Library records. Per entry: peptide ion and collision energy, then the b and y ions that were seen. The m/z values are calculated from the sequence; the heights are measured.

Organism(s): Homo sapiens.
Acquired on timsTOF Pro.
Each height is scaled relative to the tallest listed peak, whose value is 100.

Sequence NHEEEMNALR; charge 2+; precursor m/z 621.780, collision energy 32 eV
[252.109,87.2] [b2]
[288.203,42.8] [y2]
[381.152,96.2] [b3]
[473.283,43.6] [y4]
[510.194,93.2] [b4]
[604.324,83.4] [y5]
[639.237,48.9] [b5]
[733.366,100.0] [y6]
[770.277,35.3] [b6]
[862.409,48.1] [y7]
[884.320,36.8] [b7]
[955.357,52.6] [b8]
[991.451,94.7] [y8]
[1068.442,41.4] [b9]

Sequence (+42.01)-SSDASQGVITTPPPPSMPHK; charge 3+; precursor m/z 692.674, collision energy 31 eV
[332.109,82.4] [b3]
[381.224,100.0] [y3]
[445.731,72.6] [y8^2]
[490.178,49.0] [b5]
[494.258,76.5] [y9^2]
[774.326,56.9] [b8]
[793.403,54.9] [y7]
[793.922,54.9] [y15^2]
[872.956,83.3] [y17^2]
[887.411,8.8] [b9]
[890.455,64.7] [y8]
[987.508,54.9] [y9]
[1189.603,21.6] [y11]
[1302.688,60.8] [y12]

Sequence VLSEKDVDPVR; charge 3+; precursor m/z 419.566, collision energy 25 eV
[213.160,6.6] [b2]
[274.187,7.3] [y2]
[371.240,100.0] [y3]
[414.732,19.6] [y7^2]
[479.254,17.5] [y8^2]
[486.267,26.3] [y4]
[522.770,41.0] [y9^2]
[579.312,20.8] [y10^2]
[585.336,19.1] [y5]
[672.356,8.4] [b6]
[700.362,71.9] [y6]
[828.457,26.1] [y7]
[957.500,8.3] [y8]
[1044.532,8.1] [y9]

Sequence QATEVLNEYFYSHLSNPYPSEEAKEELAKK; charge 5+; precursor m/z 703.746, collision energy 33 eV
[301.151,30.3] [b3]
[346.245,3.9] [y3]
[423.258,38.2] [y7^2]
[430.193,29.4] [b4]
[458.777,63.1] [y8^2]
[459.329,32.4] [y4]
[529.262,34.6] [b5]
[588.372,22.8] [y5]
[631.335,72.4] [y11^2]
[642.346,3.9] [b6]
[679.862,100.0] [y12^2]
[717.414,9.2] [y6]
[756.389,18.9] [b7]
[761.393,19.7] [y13^2]
[791.862,33.8] [b13^2]
[809.920,35.5] [y14^2]
[845.509,16.2] [y7]
[885.431,21.1] [b8]
[910.457,20.2] [y16^2]
[916.546,37.7] [y8]
[948.942,31.2] [b16^2]
[966.999,29.4] [y17^2]
[1045.589,18.0] [y9]
[1174.631,13.2] [y10]
[1261.663,10.5] [y11]

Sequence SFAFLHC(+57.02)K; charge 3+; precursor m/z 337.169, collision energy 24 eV
[306.145,43.4] [b3]
[307.143,100.0] [y2]
[444.202,50.7] [y3]
[557.286,66.2] [y4]
[704.355,33.8] [y5]
[775.392,20.6] [y6]

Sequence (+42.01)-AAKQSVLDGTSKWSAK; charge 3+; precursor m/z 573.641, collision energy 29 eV
[314.177,77.1] [b6^2]
[404.222,71.9] [y7^2]
[428.232,36.6] [b8^2]
[432.732,100.0] [y8^2]
[490.246,55.6] [y9^2]
[491.261,42.5] [y4]
[546.788,67.3] [y10^2]
[627.346,89.6] [b6]
[740.430,29.4] [b7]
[751.386,47.1] [b14^2]
[803.433,56.9] [y15^2]
[855.457,13.1] [b8]
[864.457,23.5] [y8]
[912.479,25.5] [b9]
[979.484,29.4] [y9]
[1092.568,7.2] [y10]